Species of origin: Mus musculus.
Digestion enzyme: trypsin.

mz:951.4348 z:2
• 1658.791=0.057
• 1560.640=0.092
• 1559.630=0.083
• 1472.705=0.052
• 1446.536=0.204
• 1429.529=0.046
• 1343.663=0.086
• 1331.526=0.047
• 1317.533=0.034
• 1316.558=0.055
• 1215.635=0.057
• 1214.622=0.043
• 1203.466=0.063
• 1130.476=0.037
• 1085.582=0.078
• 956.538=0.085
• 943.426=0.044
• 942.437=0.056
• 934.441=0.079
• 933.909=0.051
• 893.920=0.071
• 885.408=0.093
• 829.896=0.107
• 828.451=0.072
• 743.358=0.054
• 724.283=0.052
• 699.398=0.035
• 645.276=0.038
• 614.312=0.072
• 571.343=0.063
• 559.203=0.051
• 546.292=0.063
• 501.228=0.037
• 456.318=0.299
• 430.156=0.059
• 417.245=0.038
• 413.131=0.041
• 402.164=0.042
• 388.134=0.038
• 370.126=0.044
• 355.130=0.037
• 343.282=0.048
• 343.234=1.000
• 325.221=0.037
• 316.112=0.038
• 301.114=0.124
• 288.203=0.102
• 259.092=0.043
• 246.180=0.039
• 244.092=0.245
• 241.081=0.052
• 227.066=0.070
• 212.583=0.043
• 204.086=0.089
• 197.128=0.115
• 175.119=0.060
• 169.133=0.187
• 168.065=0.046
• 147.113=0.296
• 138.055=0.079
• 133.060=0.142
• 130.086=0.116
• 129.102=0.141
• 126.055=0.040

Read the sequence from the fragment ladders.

The 2+ precursor at m/z 951.4348 corresponds to a neutral mass of 1900.855 Da.

Stepping through the y ions from the C-terminus, beginning from water plus a proton (19.018):
y1 147.113: +128.095 = K
y2 246.180: +99.067 = V
y3 343.234: +97.054 = P
y4 456.318: +113.084 = L/I
y5 571.343: +115.025 = D
y6 699.398: +128.055 = Q
y7 828.451: +129.053 = E
y8 956.538: +128.087 = K
y9 1085.582: +129.044 = E
y10 1214.622: +129.040 = E
y11 1343.663: +129.041 = E
y12 1472.705: +129.042 = E
Between the last y ion and the whole peptide (MH+): 429.16 = a gap, left open

With a proton (1.007) as the starting point, the b ladder from the N-terminus reads:
b2 244.092: +243.085 = possibly D + Q, or E + N, or G + W (order not shown)
b3 301.114: +57.022 = G
b4 430.156: +129.042 = E
b5 559.203: +129.047 = E
b 1203.466: +644.263 = a gap, left open
b 1331.526: +128.060 = Q
b 1446.536: +115.010 = D
b 1559.630: +113.094 = L/I
Interval from the last b ion to the full peptide (MH+ less H2O): 324.22 = a gap, left open

Reading, N- to C-terminus: (243.085 Da)GEEEEEKEQDLPVK (unresolved stretches are given as masses). Read L as L or I.

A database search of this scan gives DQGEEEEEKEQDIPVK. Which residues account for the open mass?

DQ weighs 243.086, for the gap of 243.085.
The whole peptide comes to 1900.854 Da, against 1900.855 measured.

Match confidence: 0.99
Peaks accounted for:
343.23,y3
456.32,y4
147.11,y1
244.09,b2
1446.54,b12
169.13,internal-PV-CO
129.10,y1-H2O
301.11,b3
130.09,y1-NH3
197.13,internal-PV
829.90,y14 2+
885.41,y15-NH3 2+
1560.64,b13 M+1
1343.66,y11
956.54,y8
1559.63,b13
1085.58,y9
828.45,y7
893.92,y15 2+
227.07,b2-NH3
571.34,y5
1203.47,b10
430.16,b4
1658.79,y14
1215.64,y10 M+1
942.44,parent-H2O 2+
1472.71,y12
241.08,internal-EE-H2O
559.20,b5
1331.53,b11
1429.53,b12-NH3
370.13,internal-EEE-H2O
259.09,internal-EE
1214.62,y10
402.16,a4
413.13,b4-NH3
246.18,y2
388.13,internal-EEE
316.11,internal-GEE
325.22,y3-H2O
501.23,internal-KEQD
699.40,y6